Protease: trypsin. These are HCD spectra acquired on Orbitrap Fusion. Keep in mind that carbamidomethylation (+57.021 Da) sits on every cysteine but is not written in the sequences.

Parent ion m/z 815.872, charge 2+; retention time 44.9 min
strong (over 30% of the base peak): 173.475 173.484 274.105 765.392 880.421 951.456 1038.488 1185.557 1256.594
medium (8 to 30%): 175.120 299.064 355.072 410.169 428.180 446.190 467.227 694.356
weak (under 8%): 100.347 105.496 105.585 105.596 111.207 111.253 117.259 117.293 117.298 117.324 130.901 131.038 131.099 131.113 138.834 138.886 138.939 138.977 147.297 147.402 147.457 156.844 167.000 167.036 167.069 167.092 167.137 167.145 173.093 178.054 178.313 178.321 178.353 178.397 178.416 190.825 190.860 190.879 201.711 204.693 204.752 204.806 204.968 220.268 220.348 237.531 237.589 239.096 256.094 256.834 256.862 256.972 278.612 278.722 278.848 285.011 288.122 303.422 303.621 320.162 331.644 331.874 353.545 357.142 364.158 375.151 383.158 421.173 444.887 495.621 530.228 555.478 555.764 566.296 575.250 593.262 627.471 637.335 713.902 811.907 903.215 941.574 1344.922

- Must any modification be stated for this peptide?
  Negative.

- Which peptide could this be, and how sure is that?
  TGDTAFSADAGAVYER
Estimated probability: 0.99

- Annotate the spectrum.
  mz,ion
173.093,TA internal
175.120,y1+
256.094,b3-H2O+
274.105,b3+
288.122,DTA internal
320.162,TAF internal
357.142,b4-H2O+
375.151,b4+
421.173,FSAD internal
428.180,b5-H2O+
446.190,b5+
467.227,y3+
566.296,y4+
575.250,b6-H2O+
593.262,b6+
637.335,y5+
694.356,y6+
765.392,y7+
880.421,y8+
951.456,y9+
1038.488,y10+
1185.557,y11+
1256.594,y12+